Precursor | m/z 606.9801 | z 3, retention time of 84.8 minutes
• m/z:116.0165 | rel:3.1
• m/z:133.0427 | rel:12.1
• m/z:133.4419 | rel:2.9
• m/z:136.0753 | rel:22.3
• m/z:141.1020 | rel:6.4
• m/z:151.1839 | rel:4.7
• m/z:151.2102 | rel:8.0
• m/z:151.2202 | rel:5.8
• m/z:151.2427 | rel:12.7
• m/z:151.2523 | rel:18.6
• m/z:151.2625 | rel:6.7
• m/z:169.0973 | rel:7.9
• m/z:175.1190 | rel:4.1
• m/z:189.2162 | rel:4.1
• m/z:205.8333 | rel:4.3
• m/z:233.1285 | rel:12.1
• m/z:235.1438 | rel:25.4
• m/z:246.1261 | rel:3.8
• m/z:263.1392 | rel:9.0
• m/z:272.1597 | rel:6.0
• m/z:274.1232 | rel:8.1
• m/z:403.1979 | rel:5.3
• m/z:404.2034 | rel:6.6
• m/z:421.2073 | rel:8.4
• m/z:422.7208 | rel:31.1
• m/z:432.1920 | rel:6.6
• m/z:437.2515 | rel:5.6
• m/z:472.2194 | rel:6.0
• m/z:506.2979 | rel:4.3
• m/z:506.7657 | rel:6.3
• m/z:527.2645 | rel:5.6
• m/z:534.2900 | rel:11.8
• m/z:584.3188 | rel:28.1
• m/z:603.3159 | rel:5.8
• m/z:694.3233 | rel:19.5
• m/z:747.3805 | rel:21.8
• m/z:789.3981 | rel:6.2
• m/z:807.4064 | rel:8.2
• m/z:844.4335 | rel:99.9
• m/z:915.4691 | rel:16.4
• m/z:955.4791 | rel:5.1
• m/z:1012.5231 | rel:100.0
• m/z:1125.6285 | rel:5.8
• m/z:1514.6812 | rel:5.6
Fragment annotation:
| m/z | ion |
|---|---|
| 175.12 | y1+ +R |
| 437.25 | y3+ +VY |
| 584.32 | y4+ +F |
| 747.38 | y5+ +Y |
| 844.43 | y6+ +P |
| 422.72 | y6++ |
| 915.47 | y7+ +A |
| 1012.52 | y8+ +P |
| 506.77 | y8++ |
| 263.14 | b2+ +YV |
| 421.21 | b4+ +SA |
| 534.29 | b5+ +I |
| 694.32 | b6+ +C[Carbamidomethyl] |
| 807.41 | b7+ +L |
| 403.20 | b4-H2O+ |
| 789.40 | b7-H2O+ |
| 235.14 | a2+ |
| 506.30 | a5+ |
| 141.10 | internal-PA-CO |
| 169.10 | internal-PA |
| 246.13 | internal-IC[Carbamidomethyl]-CO |
| 272.16 | internal-SAI |
| 274.12 | internal-IC[Carbamidomethyl] |
| 432.19 | internal-SAIC[Carbamidomethyl] |
| 133.04 | C(cam) immonium |
| 136.08 | Y immonium |
Top candidate: YVSAIC[Carbamidomethyl]LPAPYFVYR (almost certain)
Molecular formula: C88H127N19O21S | Error: +0.6 ppm | Explained intensity: 80% | Bond coverage: 11 of 14 | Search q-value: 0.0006 | Precursor neutral mass: 1817.918 Da | Residues whose order the peaks leave open: Y1-V2, S3-A4, V13-Y14

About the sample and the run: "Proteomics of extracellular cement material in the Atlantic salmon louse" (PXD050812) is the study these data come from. The sample material stems from Lepeophtheirus salmonis. Experimental condition: material: cement (egg string material); time: adult female; extract: SDS-PAGE gel band at 100 kDa. The enzyme used for digestion was trypsin. Instrument used: Orbitrap Eclipse. Fragmentation used: HCD.